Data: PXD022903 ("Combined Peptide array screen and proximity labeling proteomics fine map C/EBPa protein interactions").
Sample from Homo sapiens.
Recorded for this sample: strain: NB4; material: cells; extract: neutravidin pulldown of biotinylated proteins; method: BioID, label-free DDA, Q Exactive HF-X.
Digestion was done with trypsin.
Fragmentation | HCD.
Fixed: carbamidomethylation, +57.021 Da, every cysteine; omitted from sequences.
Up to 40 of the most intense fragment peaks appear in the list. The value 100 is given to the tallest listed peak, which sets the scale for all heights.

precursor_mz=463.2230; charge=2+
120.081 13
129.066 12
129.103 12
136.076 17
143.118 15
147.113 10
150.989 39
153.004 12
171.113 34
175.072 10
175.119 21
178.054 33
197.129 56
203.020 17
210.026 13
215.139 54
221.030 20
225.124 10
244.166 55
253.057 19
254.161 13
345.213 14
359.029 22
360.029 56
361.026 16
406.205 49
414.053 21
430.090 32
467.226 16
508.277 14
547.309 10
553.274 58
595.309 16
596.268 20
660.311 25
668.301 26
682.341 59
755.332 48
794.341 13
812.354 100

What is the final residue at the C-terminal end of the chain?
Arginine, R.

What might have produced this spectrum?
1. LGSDFGSSR, 99%

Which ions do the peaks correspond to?
812.354 y8+, 553.274 y5+, 406.205 y4+, 755.332 y7+, 171.113 b2+, 668.301 y6+, 175.119 y1+, 143.118 a2+, 794.341 y8-H2O+, 120.081 imm. F